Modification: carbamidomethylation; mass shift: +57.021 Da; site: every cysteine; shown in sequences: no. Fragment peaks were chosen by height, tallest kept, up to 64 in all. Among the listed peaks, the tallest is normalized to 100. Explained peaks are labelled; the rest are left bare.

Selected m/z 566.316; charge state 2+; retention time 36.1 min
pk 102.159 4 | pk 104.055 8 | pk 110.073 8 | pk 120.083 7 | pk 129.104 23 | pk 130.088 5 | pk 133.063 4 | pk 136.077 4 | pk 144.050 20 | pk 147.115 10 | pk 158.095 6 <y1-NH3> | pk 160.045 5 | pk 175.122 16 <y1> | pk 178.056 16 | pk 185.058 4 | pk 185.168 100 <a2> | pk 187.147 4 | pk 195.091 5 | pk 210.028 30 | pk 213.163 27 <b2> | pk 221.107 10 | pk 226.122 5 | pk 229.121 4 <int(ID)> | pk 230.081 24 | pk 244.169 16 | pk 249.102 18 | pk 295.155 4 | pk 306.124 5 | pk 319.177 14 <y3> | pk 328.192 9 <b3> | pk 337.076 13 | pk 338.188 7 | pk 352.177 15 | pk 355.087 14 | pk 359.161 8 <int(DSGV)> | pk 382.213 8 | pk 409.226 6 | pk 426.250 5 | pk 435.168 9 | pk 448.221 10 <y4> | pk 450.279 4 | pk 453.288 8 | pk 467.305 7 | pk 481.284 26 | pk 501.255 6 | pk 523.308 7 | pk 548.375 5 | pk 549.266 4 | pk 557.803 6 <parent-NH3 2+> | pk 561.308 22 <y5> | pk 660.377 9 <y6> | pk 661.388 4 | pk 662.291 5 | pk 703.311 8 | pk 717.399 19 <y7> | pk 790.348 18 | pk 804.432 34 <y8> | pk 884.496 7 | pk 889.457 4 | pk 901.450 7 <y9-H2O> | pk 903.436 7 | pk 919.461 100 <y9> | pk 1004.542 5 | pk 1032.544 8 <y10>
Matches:
- VIDSGVIEGSR (probable, 90%)
Explained intensity: 47%; Backbone bonds with an ion: 9 of 10; Neutral mass: 1130.617 Da; Stretches of unproven order: G9-S10

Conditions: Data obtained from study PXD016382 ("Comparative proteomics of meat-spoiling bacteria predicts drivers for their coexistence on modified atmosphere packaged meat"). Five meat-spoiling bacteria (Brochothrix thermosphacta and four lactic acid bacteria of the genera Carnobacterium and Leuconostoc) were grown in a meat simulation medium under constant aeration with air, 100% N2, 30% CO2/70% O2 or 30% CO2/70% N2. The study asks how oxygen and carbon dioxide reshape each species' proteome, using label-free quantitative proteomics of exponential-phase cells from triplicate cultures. Recorded for this sample: material: bacterial cells; medium: meat simulation medium; time: exponential growth phase. Proteolysis was carried out with trypsin. Acquisition: HCD on Q Exactive HF-X.